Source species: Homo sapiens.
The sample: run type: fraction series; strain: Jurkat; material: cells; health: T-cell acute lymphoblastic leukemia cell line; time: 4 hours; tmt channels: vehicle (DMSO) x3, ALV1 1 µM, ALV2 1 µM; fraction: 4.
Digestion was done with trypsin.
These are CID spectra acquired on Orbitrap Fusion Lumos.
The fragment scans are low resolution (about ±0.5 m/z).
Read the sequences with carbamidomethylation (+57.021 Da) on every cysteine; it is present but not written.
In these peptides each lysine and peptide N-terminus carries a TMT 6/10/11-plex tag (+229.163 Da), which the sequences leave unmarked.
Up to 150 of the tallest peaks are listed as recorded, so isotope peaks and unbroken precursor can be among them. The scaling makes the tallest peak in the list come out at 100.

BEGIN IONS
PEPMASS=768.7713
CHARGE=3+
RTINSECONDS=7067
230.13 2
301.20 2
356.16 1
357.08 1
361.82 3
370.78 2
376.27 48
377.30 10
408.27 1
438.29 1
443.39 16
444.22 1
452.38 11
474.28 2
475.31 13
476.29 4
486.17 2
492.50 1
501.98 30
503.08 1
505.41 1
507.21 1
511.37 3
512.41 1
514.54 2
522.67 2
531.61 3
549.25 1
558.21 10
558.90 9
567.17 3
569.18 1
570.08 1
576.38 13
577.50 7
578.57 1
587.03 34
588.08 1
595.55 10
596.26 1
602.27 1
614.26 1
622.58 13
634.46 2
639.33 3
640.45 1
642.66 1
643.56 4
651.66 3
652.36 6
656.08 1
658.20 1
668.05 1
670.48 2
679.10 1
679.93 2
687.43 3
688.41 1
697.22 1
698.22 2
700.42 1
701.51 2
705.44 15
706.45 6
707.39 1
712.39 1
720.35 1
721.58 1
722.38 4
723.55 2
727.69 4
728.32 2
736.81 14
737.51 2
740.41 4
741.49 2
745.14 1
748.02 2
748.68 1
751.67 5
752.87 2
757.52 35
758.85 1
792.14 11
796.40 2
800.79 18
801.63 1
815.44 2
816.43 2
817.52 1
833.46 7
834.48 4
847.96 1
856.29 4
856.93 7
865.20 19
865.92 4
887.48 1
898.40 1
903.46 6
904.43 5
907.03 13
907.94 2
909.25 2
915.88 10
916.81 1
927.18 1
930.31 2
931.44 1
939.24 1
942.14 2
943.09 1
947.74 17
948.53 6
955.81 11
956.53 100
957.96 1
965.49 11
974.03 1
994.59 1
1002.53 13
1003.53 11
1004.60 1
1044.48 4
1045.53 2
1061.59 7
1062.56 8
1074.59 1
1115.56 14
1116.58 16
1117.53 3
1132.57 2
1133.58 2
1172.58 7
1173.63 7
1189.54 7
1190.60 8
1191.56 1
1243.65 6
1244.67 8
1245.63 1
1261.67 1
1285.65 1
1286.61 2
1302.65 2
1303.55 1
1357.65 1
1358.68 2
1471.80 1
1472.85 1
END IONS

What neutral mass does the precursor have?
Neutral mass = 3 × (m/z − 1.00728) = 2303.292 Da.

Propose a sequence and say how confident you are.
APIQTYVLGANNQETVK
Match confidence: 0.99

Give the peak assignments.
376.27 = y1; 475.31 = y2; 576.38 = y3; 705.44 = y4; 1061.59 = y7; 1189.54 = y9; 595.55 = y9^2; 652.36 = y10^2; 511.37 = b3; 639.33 = b4; 740.41 = b5; 903.46 = b6; 452.38 = b6^2; 501.98 = b7^2; 587.03 = b9^2; 1243.65 = b10; 622.58 = b10^2; 736.81 = b12^2; 800.79 = b13^2; 865.20 = b14^2; 915.88 = b15^2; 965.49 = b16^2; 687.43 = y4-18; 1044.48 = y7-17; 722.38 = b5-18; 670.48 = b11-18^2; 1002.53 = b7 or y16^2; 1115.56 = y8-17 or b8; 377.30 = y1 iso1; 476.29 = y2 iso1; 512.41 = b3 iso1; 577.50 = y3 iso1; 640.45 = b4 iso1; 688.41 = y4-18 iso1; 706.45 = y4 iso1; 723.55 = b5-18 iso1; 741.49 = b5 iso1; 1045.53 = y7-17 iso1